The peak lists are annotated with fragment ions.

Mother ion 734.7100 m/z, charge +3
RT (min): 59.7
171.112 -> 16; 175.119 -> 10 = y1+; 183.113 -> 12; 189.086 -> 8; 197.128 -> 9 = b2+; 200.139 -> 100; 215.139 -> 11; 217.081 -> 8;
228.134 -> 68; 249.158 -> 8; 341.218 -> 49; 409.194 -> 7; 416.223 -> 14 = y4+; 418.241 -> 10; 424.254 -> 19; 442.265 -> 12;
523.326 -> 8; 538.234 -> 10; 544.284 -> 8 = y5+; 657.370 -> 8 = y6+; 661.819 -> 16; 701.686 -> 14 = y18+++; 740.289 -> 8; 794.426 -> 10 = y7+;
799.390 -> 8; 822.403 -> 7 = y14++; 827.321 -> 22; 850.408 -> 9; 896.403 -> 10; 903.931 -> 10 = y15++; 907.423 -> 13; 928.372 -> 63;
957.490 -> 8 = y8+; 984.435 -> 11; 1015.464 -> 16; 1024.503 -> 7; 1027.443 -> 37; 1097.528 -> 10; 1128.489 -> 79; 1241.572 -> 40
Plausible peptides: {"VPAKYLDEDTIYHLQPSGR": "probable, 90%"}
Share of listed intensity explained: 12%
Cleavages seen: 10 of 18
Precursor neutral mass: 2201.108 Da

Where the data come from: The sample was prepared from Homo sapiens. Recorded for this sample: strain: HEK293; material: cell lysate; extract: GFP-Trap affinity pull-down. Peptides were generated by digestion with trypsin. Fragmentation by HCD; spectra measured on Q Exactive HF-X.